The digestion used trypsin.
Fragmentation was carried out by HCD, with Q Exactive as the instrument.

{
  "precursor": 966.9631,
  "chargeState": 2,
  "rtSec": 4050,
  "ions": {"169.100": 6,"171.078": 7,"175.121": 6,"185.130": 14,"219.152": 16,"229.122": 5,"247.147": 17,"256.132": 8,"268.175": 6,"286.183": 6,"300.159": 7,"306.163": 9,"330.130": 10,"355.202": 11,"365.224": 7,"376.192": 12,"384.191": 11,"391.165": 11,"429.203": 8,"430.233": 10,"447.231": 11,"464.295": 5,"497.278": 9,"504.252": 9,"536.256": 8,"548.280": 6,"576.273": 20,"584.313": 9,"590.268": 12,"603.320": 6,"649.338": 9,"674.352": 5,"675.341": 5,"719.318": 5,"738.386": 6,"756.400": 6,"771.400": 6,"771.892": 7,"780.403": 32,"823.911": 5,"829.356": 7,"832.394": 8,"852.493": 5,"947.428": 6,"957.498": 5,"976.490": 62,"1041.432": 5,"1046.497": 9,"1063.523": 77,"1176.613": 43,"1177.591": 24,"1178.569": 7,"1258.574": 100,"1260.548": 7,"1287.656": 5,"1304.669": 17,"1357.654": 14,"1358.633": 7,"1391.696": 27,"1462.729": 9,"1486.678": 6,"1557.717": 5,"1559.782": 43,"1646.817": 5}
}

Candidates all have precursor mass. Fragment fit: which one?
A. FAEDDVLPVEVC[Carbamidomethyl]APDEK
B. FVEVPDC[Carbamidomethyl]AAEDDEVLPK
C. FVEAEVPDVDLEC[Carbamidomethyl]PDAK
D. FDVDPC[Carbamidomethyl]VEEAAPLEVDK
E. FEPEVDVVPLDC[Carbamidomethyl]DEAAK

C fits best. b and y ion matches: 2 for A, 3 for B, 14 for C, 0 for D and 0 for E.

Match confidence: confident, 99%
Ions assigned: 430.23 is y4 | 590.27 is y5 | 719.32 is y6 | 832.39 is y7 | 947.43 is y8 | 1046.50 is y9 | 1258.57 is y11 | 1357.65 is y12 | 1486.68 is y13 | 1557.72 is y14 | 247.15 is b2 | 376.19 is b3 | 447.23 is b4 | 576.27 is b5 | 675.34 is b6 | 219.15 is a2 | 548.28 is a5 | 300.16 is int(VEA) | 330.13 is int(EAE) | 429.20 is int(VEAE)